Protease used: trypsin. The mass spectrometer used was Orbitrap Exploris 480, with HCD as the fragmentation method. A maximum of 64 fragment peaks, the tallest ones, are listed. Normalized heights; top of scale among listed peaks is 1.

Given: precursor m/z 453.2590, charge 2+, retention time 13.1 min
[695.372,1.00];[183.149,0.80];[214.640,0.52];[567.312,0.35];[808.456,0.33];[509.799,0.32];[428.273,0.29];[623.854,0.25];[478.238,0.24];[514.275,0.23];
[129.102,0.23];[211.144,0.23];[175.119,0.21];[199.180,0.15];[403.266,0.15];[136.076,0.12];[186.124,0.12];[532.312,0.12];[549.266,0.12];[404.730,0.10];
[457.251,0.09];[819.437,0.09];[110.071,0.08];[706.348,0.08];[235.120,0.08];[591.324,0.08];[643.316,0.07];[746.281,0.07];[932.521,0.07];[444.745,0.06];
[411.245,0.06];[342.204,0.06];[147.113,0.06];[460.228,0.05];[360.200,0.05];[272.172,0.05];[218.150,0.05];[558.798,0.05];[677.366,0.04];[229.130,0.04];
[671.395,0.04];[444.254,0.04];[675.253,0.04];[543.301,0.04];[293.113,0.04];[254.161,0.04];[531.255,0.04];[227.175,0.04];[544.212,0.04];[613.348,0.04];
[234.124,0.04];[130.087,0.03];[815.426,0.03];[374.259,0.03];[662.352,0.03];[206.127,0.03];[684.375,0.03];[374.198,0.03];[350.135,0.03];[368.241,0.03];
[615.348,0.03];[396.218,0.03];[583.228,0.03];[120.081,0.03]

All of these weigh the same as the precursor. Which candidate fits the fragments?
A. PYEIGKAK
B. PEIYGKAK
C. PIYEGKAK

Candidate C: PIYEGKAK. b and y ions matched: 5 for A, 5 for B and 8 for C.

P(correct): 0.99
Marked peaks: [(695.372, "y6"), (183.149, "a2"), (808.456, "y7"), (129.102, "y1-H2O"), (211.144, "b2"), (403.266, "y4"), (136.076, "immonium Y"), (532.312, "y5"), (404.730, "y7(2+)"), (444.745, "parent-NH3(2+)"), (147.113, "y1"), (218.150, "y2"), (677.366, "y6-H2O"), (444.254, "parent-H2O(2+)"), (130.087, "y1-NH3"), (350.135, "int YEG"), (396.218, "y7-NH3(2+)")]